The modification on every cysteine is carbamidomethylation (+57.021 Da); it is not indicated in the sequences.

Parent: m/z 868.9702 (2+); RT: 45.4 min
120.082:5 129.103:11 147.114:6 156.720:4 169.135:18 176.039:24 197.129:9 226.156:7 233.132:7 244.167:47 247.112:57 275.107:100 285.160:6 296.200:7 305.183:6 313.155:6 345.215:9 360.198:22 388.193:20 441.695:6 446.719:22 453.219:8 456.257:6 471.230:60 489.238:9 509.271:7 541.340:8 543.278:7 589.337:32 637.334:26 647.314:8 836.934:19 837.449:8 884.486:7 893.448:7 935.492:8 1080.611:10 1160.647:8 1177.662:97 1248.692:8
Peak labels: [(147.11, "y1 +K"), (244.17, "y2 +P"), (345.22, "y3 +T"), (541.34, "y5 +PV"), (884.49, "y8 +TNQ"), (1080.61, "y10 +PV"), (1177.66, "y11 +P"), (589.34, "y11(2+)"), (1248.69, "y12 +A"), (176.04, "b1 +[Formyl]-M[Oxidation]"), (275.11, "b2 +V"), (388.19, "b3 +I"), (489.24, "b4 +T"), (129.10, "y1-H2O"), (226.16, "y2-H2O"), (1160.65, "y11-NH3"), (471.23, "b4-H2O"), (247.11, "a2"), (360.20, "a3"), (169.14, "int(PV-CO)"), (197.13, "int(PV)"), (509.27, "int(PPVTN)"), (637.33, "int(PPVTNQ)")]
Best candidate: [Formyl]-M[Oxidation]VITAPPVTNQPVTPK
Match probability: 0.85
Modified residues: formylation on the N-terminus and oxidation on M1 | Molecular formula: C77H129N19O24S | Share of listed intensity explained: 81% | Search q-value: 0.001 | Source protein: Transcription initiation factor TFIID subunit 8 (TAF8, Q7Z7C8) | Location: 117-132 | Order not shown by the fragments: P7-V8, T9-Q11, P12-V13

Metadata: Organism: Homo sapiens. Recorded for this sample: strain: Flp-In T-REx HEK293; material: cell lysate; genotype: stable expression of EGFP-CALCOCO1; treatment: bait: EGFP-CALCOCO1; extract: GFP immunoprecipitate. Cleaved with trypsin. These are HCD spectra acquired on Q Exactive.